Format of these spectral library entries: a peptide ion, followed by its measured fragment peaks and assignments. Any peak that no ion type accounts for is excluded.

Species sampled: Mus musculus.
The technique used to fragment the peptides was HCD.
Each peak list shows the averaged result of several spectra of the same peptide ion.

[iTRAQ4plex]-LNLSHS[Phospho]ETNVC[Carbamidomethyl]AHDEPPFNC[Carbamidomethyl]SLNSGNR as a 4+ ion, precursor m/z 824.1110
102.055 15 imm(E)
110.072 78 imm(H)
120.081 20 imm(F)
133.043 29 imm(C(cam))
145.108 23 intact tag
175.119 26 y1
217.134 14 int PF-28
227.102 7 int EP
245.129 7 int PF
253.093 20 int HD
258.194 8 b1
275.081 10 int NC[Carbamidomethyl]
342.130 12 int DEP
342.179 11 int PPF
346.181 17 y3
355.210 10 b5^2+
359.171 15 int PFN
372.237 16 b2
382.135 8 int HDE
389.720 22 b6-98^2+
433.216 42 y4
454.245 21 b7-98^2+
456.224 28 int PPFN
457.326 13 a3
484.163 10 int C[Carbamidomethyl]AHD
485.322 23 b3
530.232 18 y5-17
544.747 9 b8-18^2+
547.259 100 y5
554.342 17 b4-18
561.789 16 b9-98^2+
572.353 26 b4
601.593 15 b14^3+
601.773 8 b9-18^2+
610.776 12 b9^2+
611.314 10 b10-98^2+
633.286 12 y11^2+
643.314 10 y6-17
660.343 67 y6
673.303 17 y12-17^2+
676.960 52 b16^3+
681.814 63 y12^2+
709.414 9 b5
730.352 11 y7-17
747.375 84 y7
778.438 8 b6-98
844.382 8 b13^2+
852.899 28 b14-98^2+
890.370 7 y8-17
901.885 10 b14^2+
907.403 52 y8
917.422 33 b15-98^2+
965.947 11 b16-98^2+
966.419 23 b15^2+
1004.415 9 y9-17
1014.937 9 b16^2+
1021.448 46 y9
1168.518 14 y10
1265.567 17 y11
1345.612 8 y12-17
1362.628 19 y12
Estimated probability: 98%

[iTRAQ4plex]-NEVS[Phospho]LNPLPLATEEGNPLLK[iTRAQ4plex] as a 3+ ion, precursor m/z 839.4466
102.055 8 imm(E)
145.109 17 intact tag
183.149 70 int PL-28
211.144 45 int PL
212.104 5 int NP
213.087 8 int TE-18
231.097 6 int TE
259.155 7 b1
282.181 24 int PLA
291.215 71 y1
307.722 6 y4^2+
325.187 5 int LNP
383.232 7 int PLAT
388.195 13 b2
404.300 37 y2
487.263 23 b3
512.274 5 int PLATE
517.385 5 y3
556.283 12 b4-98
614.437 77 y4
641.313 5 int PLATEE
704.406 7 y12-18^2+
704.899 7 y12-17^2+
713.413 9 y12^2+
728.483 11 y5
767.358 5 b5
783.413 100 b6-98
880.473 12 b7-98
881.386 72 b6
914.549 18 y7
993.551 36 b8-98
1043.590 10 y8
1091.529 19 b8
1144.639 18 y9
1215.670 12 y10
1407.808 6 y12-18
1408.787 5 y12-17
1425.812 19 y12
Estimated probability: 99%

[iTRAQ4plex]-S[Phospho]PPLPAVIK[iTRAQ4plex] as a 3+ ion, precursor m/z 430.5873
141.102 21 int PA-28
143.118 1 int AV-28
145.111 10 intact tag
167.118 2 int PP-28
169.097 33 int PA
171.113 1 int AV
185.165 5 int VI-28
195.113 2 int PP
202.654 2 y2^2+
213.161 1 int VI
268.166 10 int PAV
274.189 2 y1-17
284.114 4 a1
291.216 100 y1
308.198 20 int PPL
311.185 31 b2-98
312.109 32 b1
312.185 3 b2-98 iso1
336.233 5 y5^2+
404.300 85 y2
408.237 4 b3-98
476.286 9 int PPLPA
478.221 7 a3
503.369 38 y3
506.216 8 b3
521.323 21 b4-98
574.406 28 y4
591.305 18 a4
619.299 55 b4
671.460 13 y5
689.411 10 b6-98
759.393 2 a6
787.386 6 b6
Estimated probability: 99%